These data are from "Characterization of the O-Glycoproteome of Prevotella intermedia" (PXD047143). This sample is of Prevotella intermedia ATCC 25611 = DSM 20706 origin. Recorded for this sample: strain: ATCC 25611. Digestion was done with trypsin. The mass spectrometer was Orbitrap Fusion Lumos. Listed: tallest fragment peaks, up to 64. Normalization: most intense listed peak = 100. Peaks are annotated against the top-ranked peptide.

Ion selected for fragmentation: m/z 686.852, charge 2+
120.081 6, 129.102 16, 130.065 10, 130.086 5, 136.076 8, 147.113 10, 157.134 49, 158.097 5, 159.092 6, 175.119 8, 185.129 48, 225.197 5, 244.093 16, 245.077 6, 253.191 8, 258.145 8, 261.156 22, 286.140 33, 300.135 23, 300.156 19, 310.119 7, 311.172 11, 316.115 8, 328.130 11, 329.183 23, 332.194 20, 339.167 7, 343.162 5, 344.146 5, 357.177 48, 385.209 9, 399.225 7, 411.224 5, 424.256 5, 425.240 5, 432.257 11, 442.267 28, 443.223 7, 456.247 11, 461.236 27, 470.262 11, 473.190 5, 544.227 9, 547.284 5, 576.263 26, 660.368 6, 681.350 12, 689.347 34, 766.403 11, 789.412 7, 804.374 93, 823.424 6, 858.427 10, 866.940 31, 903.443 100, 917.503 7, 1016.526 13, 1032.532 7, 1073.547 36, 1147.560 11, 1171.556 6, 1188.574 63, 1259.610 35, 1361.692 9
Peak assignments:
903.443,y8
804.374,y7
1188.574,y11
157.134,a2
357.177,b4
185.129,b2
1073.547,y10
1259.610,y12
689.347,y6
286.140,int DGL
442.267,a5
461.236,y4
576.263,y5
329.183,a4
261.156,y2
332.194,y3
300.156,b3
129.102,y1-H2O
244.093,int ADG
1016.526,y9
470.262,b5
147.113,y1
385.209,int DGLV
316.115,int DEA
339.167,b4-H2O
443.223,y4-H2O
245.077,int DE
1171.556,y11-NH3
473.190,int DLDE
130.086,y1-NH3
344.146,int DLD
Assignment: IADGLVDLDEANK 99%
Modifications: none | Elemental formula: C58H97N15O23 | Monoisotopic mass: 1371.6882 Da | Explained intensity: 74% | Cleavages seen: 12 of 12 | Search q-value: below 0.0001 | Observed mass: 1371.689 Da